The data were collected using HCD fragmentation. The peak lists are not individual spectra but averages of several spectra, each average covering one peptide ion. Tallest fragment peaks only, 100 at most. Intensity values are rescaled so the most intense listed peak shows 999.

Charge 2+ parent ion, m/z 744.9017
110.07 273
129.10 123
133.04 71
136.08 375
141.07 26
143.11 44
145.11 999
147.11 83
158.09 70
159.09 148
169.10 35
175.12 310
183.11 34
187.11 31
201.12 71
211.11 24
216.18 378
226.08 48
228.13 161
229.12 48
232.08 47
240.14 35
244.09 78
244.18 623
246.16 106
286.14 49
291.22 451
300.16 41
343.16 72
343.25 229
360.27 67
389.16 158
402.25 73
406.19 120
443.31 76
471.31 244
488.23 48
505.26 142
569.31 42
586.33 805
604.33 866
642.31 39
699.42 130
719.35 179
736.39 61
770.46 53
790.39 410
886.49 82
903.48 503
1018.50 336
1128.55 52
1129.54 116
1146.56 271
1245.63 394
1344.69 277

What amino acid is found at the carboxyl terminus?
It is arginine (R).

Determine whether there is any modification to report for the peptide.
Yes (an iTRAQ 4-plex tag on the N-terminus and carbamidomethylation on C10).

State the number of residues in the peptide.
The peptide is 12 residues long.

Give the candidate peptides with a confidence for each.
(+144.10)-VVQDIADVVC(+57.02)AR
Probability correct: 99%
Alternatives: -

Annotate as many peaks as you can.
133.04 imm C(cam), 145.11 cleaved tag, 158.09 y1-NH3, 175.12 y1, 201.12 internal DI-CO, 216.18 a1, 228.13 internal VQ, 229.12 internal DI, 232.08 internal C(+57.02)A, 244.09 internal QD, 244.18 b1, 246.16 y2, 286.14 internal ADV, 300.16 internal DIA, 343.16 internal VQD, 343.25 b2, 389.16 y3-NH3, 406.19 y3, 443.31 a3, 471.31 b3, 488.23 y4-NH3, 505.26 y4, 569.31 b4-NH3, 586.33 b4, 604.33 y5, 699.42 b5, 719.35 y6, 736.39 p-NH3++, 770.46 b6, 790.39 y7, 903.48 y8, 1018.50 y9, 1128.55 y10-H2O, 1129.54 y10-NH3, 1146.56 y10, 1245.63 y11

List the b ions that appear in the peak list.
b1, b2, b3, b4, b5 and b6.